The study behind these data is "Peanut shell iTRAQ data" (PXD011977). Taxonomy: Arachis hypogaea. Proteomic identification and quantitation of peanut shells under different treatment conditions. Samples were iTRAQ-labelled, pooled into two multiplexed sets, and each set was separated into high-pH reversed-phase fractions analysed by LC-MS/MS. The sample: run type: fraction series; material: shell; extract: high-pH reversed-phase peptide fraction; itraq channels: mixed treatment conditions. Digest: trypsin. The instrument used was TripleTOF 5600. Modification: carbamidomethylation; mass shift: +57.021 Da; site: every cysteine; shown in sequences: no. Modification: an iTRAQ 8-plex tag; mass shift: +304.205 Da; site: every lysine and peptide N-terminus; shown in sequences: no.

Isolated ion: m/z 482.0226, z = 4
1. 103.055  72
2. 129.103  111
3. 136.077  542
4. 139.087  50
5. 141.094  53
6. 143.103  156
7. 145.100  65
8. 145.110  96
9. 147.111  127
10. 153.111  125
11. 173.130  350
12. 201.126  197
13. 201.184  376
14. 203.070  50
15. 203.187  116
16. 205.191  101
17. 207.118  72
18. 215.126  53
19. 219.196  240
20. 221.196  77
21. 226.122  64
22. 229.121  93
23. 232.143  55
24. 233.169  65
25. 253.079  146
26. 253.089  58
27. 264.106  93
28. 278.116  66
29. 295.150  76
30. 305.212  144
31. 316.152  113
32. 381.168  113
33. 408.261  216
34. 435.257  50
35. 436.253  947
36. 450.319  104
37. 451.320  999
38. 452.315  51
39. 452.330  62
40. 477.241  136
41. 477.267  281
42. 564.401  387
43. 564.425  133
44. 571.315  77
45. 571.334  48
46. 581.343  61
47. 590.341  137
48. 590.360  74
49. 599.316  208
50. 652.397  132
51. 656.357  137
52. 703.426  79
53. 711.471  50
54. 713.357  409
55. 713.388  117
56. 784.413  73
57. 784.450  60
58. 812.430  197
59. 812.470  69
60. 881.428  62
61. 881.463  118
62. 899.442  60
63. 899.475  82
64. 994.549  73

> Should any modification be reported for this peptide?
Modifications to report: none.

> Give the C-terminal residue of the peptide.
Lysine, K.

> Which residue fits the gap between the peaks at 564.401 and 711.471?
The gap equals 147.070 and corresponds to phenylalanine (F), which has a residue mass of 147.068.

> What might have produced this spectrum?
- MYGGVSLDSFLK, probability 0.99

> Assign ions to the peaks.
136.077 [imm. Y], 305.212 [whole tag], 316.152 [internal SLD], 408.261 [a1], 436.253 [b1], 451.320 [y1], 564.401 [y2], 571.315 [a2], 599.316 [b2], 711.471 [y3], 713.357 [b4], 812.430 [b5], 881.463 [b6-H2O], 899.475 [b6], 994.549 [b7-H2O]

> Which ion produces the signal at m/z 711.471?
m/z 711.471 is assigned as y3, that is, the last 3 residues (FLK), charge 1+.

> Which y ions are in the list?
y1, y2 and y3.